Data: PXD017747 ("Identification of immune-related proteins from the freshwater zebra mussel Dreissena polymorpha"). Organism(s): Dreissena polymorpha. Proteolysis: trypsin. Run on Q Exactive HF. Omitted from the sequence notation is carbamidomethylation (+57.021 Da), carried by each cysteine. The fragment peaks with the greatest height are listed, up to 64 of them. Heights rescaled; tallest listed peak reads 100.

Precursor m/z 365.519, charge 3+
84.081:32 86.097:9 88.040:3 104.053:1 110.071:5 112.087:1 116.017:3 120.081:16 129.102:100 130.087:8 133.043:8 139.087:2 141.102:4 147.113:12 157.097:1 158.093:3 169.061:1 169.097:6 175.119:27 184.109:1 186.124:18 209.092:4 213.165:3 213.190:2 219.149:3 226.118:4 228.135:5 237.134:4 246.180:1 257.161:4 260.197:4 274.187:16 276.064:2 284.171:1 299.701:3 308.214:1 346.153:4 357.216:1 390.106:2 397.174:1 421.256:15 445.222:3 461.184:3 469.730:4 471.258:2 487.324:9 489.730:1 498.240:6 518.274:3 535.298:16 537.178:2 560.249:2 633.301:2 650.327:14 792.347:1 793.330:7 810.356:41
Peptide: VGKCDNFVR
Assignment confidence: very high, 99%
PTMs: only the fixed ones | Elemental formula: C46H75N15O14S | Calculated monoisotopic mass: 1093.5339 Da | Taxon: Dreissena polymorpha | Order not fixed by the main ion series: none
Explained peaks:
84.081 32 imm K-NH3
86.097 9 ?
88.040 3 imm D
104.053 1 ?
110.071 5 ?
112.087 1 imm R-NH3
116.017 3 ?
120.081 16 imm F
129.102 100 a_2
130.087 8 ?
133.043 8 imm C(cam)
139.087 2 b_2-H2O
141.102 4 ?
147.113 12 ?
157.097 1 b_2
158.093 3 y_1-NH3
169.061 1 ?
169.097 6 ?
175.119 27 y_1
184.109 1 ?
186.124 18 int(GK)
209.092 4 ?
213.165 3 ?
213.190 2 ?
219.149 3 ?
226.118 4 ?
228.135 5 ?
237.134 4 ?
246.180 1 ?
257.161 4 y_2-NH3
260.197 4 ?
274.187 16 y_2
276.064 2 int(CD)
284.171 1 ?
299.701 3 ?
308.214 1 ?
346.153 4 int(GKC)
357.216 1 ?
390.106 2 int(CDN)
397.174 1 ?
421.256 15 y_3
445.222 3 b_4
461.184 3 int(GKCD)
469.730 4 y_7(2+)
471.258 2 ?
487.324 9 ?
489.730 1 y_8-NH3(2+)
498.240 6 y_8(2+)
518.274 3 y_4-NH3
535.298 16 y_4
537.178 2 int(CDNF)
560.249 2 b_5
633.301 2 y_5-NH3
650.327 14 y_5
792.347 1 y_6-H2O
793.330 7 y_6-NH3
810.356 41 y_6